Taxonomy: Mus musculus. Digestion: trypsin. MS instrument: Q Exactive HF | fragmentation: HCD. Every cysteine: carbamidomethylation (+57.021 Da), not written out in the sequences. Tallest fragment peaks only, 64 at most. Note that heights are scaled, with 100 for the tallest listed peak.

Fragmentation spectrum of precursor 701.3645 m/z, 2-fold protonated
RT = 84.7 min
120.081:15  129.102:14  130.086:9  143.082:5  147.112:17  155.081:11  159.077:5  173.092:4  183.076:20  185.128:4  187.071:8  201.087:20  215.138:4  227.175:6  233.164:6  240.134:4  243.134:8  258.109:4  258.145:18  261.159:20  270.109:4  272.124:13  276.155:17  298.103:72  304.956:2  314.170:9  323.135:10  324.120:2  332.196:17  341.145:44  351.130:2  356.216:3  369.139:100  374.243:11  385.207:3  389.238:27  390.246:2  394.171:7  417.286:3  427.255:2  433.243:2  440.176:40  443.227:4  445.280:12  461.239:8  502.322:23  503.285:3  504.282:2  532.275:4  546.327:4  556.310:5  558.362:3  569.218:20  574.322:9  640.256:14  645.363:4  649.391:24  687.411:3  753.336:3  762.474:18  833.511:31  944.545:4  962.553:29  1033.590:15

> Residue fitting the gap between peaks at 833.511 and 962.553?
The two peaks differ by 129.042; this matches glutamate (E), residue mass 129.043.

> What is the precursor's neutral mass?
The calculation (m/z − 1.00728) × 2 returns 1400.714 Da.

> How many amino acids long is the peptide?
Number of residues: 13.

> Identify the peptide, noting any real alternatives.
(-17.03)-QADAAEALFLLEK
Confidence: near certain
Not ruled out: n/a

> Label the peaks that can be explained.
120.081 -> F immonium; 129.102 -> y1-H2O; 130.086 -> y1-NH3; 143.082 -> internal AA; 147.112 -> y1; 155.081 -> a2; 159.077 -> internal AD-CO; 173.092 -> internal AE-CO; 183.076 -> b2; 185.128 -> internal AL; 187.071 -> internal AD; 201.087 -> internal AE; 215.138 -> internal LE-CO; 227.175 -> internal LL; 233.164 -> internal LF-CO; 243.134 -> internal LE; 258.109 -> internal ADA; 258.145 -> y2-H2O; 261.159 -> internal LF; 270.109 -> a3; 272.124 -> internal AAE; 276.155 -> y2; 298.103 -> b3; 314.170 -> internal EAL; 332.196 -> internal ALF; 341.145 -> a4; 351.130 -> b4-H2O; 356.216 -> internal LLE; 369.139 -> b4; 374.243 -> internal LFL; 385.207 -> internal AEAL; 389.238 -> y3; 440.176 -> b5; 445.280 -> internal ALFL; 461.239 -> internal EALF; 502.322 -> y4; 503.285 -> internal FLLE; 569.218 -> b6; 640.256 -> b7; 649.391 -> y5; 753.336 -> b8; 762.474 -> y6; 833.511 -> y7; 944.545 -> y8-H2O; 962.553 -> y8; 1033.590 -> y9

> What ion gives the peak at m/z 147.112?
The ion y1 accounts for m/z 147.112: the last residue (K), charge 1+.